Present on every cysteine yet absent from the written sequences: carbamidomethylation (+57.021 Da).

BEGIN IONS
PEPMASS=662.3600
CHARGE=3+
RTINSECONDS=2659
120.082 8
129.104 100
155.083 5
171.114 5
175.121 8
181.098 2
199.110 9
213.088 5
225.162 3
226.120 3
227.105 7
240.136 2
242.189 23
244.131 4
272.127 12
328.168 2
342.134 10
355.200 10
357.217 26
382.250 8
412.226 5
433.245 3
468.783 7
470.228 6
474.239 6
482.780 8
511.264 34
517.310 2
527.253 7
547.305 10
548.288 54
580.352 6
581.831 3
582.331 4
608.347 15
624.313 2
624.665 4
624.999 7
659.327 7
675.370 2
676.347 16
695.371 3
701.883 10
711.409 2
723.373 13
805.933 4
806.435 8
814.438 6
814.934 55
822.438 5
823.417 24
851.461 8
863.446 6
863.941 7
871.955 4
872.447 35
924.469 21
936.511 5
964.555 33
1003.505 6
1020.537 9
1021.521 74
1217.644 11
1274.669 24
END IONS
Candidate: LKDPEKGPVPTFQPFQ(+0.98)R 98%
PTMs: deamidation on Q16; Elemental formula: C92H141N23O26; Calculated mass: 1984.0418 Da; Precursor mass error: +8.2 ppm; Protein: Negative elongation factor E (NELFE, P18615); Location: 96-112; Neutral mass: 1984.058 Da; Order taken from the database: P4-E5, F15-Q16
Fragment annotation: y1 +R 175.121, y3^2 +FQ(+0.98) 226.120, y4 +P 548.288, y5 +Q 676.347, y6 +F 823.417, y7 +T 924.469, y8 +P 1021.521, y8^2 511.264, y10 +PV 1217.644, y11 +G 1274.669, y12^2 +K 701.883, y14^2 +PE 814.934, y15^2 +D 872.447, y16^3 +K 624.665, b2 +LK 242.189, b3 +D 357.217, b6 +PEK 711.409, b8^2 +GP 433.245, b9 +V 964.555, b9^2 482.780, b11^2 +PT 581.831, y5-NH3 659.327, y8-H2O 1003.505, y14-H2O^2 805.933, y15-H2O^2 863.446, y15-NH3^2 863.941, b2-NH3 225.162, internal GP 155.083, internal PT-CO 171.114, internal PT-H2O 181.098, internal PT 199.110, internal DP 213.088, internal PE 227.105, internal KD 244.131, internal DPE 342.134, internal PEK 355.200, internal KGPV 382.250, internal PEKG 412.226, internal KDPE 470.228, internal PTFQ 474.239, internal PEKGPV 608.347, imm(F) 120.082, y16^3 M+1 624.999, y14-H2O^2 M+1 806.435

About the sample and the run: Derived from Homo sapiens. The digest was prepared with trypsin. Fragmentation by HCD.